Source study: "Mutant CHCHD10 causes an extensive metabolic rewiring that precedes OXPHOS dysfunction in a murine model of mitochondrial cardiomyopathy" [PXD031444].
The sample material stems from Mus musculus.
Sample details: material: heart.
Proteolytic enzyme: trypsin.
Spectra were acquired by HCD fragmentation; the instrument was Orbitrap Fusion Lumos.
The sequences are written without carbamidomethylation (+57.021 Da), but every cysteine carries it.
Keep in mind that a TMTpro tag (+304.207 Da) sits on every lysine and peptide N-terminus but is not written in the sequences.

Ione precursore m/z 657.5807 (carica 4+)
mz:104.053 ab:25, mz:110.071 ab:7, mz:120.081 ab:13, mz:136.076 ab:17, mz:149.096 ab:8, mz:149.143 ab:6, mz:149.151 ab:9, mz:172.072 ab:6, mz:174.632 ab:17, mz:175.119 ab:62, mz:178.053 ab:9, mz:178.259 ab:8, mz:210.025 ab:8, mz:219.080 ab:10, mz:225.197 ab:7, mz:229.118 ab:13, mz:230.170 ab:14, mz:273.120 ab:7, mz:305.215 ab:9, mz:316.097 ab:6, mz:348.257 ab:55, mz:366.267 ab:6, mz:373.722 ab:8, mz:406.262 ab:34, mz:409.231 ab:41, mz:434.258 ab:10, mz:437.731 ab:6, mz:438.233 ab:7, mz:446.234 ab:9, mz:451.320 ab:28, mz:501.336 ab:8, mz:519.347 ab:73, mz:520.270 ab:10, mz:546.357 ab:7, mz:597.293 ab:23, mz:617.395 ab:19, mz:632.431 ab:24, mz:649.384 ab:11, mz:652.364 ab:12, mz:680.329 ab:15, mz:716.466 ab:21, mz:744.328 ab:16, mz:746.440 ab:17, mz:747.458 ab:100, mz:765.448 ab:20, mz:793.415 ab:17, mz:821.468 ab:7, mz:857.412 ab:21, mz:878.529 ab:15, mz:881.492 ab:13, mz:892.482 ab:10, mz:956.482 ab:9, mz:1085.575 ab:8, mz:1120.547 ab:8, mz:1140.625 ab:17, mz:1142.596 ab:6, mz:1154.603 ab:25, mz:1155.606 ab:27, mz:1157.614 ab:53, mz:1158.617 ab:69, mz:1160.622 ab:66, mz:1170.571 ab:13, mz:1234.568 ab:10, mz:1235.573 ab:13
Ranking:
- TIIDMSSANGVDYVIM(+15.99)GMPHR | good, 95%
Mods: oxidation on M16
Calculated monoisotopic mass: 2626.2878 Da
Error: +2.2 ppm
Share of listed intensity explained: 44%
Bonds covered: 11 of 20
Protein's organism: Mus musculus
Neutral mass: 2626.294 Da
Peak labels: 104.05 -> M immonium, 110.07 -> H immonium, 136.08 -> Y immonium, 175.12 -> y1, 273.12 -> internal SAN, 305.22 -> cleaved tag, 406.26 -> b1, 409.23 -> y3, 501.34 -> b2-H2O, 519.35 -> b2, 597.29 -> y5, 632.43 -> b3, 680.33 -> y6-CH4SO, 744.33 -> y6, 747.46 -> b4, 793.42 -> y7-CH4SO, 857.41 -> y7, 892.48 -> y8-CH4SO, 956.48 -> y8, 1170.57 -> y10-CH4SO, 1234.57 -> y10, 1235.57 -> y10+i
Looks chimeric with: EAFLLFDR (2+, m/z 657.87): 652.36 -> b3, 765.45 -> b4, 878.53 -> b5, 881.49 -> y7, 1140.63 -> b7